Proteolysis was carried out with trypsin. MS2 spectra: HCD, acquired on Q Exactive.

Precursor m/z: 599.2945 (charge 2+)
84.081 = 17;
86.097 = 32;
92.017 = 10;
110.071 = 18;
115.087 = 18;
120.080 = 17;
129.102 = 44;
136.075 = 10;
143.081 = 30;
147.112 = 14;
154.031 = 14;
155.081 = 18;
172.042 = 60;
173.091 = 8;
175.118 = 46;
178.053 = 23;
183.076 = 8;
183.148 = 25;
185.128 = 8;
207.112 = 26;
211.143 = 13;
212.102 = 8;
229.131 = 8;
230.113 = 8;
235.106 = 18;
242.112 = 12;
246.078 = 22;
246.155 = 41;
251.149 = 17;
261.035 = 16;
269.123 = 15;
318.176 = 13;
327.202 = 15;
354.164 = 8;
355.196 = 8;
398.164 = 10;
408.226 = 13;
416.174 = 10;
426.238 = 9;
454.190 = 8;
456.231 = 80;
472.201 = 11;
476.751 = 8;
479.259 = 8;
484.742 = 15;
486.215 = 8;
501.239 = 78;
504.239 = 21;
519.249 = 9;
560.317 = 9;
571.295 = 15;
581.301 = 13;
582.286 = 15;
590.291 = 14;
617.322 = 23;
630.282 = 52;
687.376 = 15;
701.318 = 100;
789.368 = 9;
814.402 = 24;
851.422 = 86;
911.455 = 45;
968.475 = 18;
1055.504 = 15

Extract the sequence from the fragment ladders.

Precursor: m/z 599.2945; charge: 2+; neutral mass: 1196.574 Da.

The y ions, taken from the C-terminus, build up from water plus a proton (19.018):
y1 175.118: +156.100 = R
y? 501.239: +326.121 = tentatively Y + Y
y? 630.282: +129.043 = E
y? 701.318: +71.036 = A
y? 814.402: +113.084 = L/I
y? 911.455: +97.053 = P
y? 968.475: +57.020 = G
y? 1055.504: +87.029 = S
Going from the last y ion to the whole peptide (MH+): 142.08 = tentatively A + A

The b ladder begins at 1.007 (a proton) and is read from the N-terminus:
b2 143.081: +142.074 = tentatively A + A
b3 230.113: +87.032 = S

Putting the steps together: (142.074 Da)SGPLAE(326.121 Da)R. This is not a full sequence. Read L as L or I.

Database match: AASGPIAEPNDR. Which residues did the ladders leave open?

AA weighs 142.074, for the gap of 142.074.
PND weighs 326.123, for the gap of 326.121.
Total: 1196.579 Da calculated, 1196.574 Da from the precursor.

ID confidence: 99%
Interpreted peaks:
| m/z | ion |
|---|---|
| 701.318 | y6 |
| 456.231 | y8^2+ |
| 501.239 | y4 |
| 630.282 | y5 |
| 175.118 | y1 |
| 911.455 | y8 |
| 86.097 | imm L/I |
| 143.081 | b2 |
| 183.148 | int(PI-CO) |
| 814.402 | y7 |
| 968.475 | y9 |
| 155.081 | int(GP) |
| 115.087 | a2 |
| 1055.504 | y10 |
| 269.123 | b4-H2O |
| 484.742 | y9^2+ |
| 590.291 | p-H2O^2+ |
| 211.143 | int(PI) |
| 242.112 | int(SGP) |
| 519.249 | y10-H2O^2+ |
| 479.259 | b6-H2O |
| 212.102 | b3-H2O |
| 355.196 | int(SGPI) |
| 185.128 | int(IA) |
| 230.113 | b3 |